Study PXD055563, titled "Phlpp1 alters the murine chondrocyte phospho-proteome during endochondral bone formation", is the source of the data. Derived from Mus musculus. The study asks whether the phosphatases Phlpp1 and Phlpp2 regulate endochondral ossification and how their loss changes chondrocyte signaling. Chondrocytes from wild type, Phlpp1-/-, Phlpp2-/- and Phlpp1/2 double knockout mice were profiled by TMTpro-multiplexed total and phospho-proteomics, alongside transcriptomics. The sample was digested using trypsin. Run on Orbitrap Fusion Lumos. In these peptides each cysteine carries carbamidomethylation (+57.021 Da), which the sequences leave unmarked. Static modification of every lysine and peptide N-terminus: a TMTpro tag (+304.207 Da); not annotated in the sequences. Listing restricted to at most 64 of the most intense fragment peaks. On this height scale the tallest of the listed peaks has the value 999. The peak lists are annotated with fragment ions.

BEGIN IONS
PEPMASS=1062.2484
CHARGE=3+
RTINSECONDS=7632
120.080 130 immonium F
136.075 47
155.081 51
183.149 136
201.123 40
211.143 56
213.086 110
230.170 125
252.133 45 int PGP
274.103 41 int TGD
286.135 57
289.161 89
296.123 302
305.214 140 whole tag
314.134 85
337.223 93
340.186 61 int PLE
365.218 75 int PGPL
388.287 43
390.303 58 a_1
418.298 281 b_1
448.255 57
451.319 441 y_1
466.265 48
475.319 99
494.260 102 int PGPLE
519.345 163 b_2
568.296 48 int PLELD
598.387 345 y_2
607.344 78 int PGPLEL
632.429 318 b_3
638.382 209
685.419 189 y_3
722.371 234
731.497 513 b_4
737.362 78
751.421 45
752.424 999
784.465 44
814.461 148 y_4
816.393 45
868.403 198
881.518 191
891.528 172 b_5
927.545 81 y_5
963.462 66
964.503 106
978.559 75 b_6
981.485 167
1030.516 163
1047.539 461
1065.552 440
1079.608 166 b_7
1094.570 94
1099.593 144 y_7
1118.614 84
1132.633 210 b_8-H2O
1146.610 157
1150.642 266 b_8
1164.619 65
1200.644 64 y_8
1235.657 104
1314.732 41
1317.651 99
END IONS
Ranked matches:
  LTLVCSTAPGPLELDLTGDLESFK, 99%
Molecular formula: C130[13C]14H236N28[15N]4O45S
Calculated monoisotopic mass: 3183.7234 Da
Precursor error: -0.0 ppm
Backbone bonds with an ion: 15 of 23
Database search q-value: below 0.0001
Protein: Rho GDP-dissociation inhibitor 1 (Arhgdia, Q99PT1)
Protein's organism: Mus musculus
Precursor neutral mass: 3183.723 Da
Order not fixed by the main ion series: P9-L16, G18-D19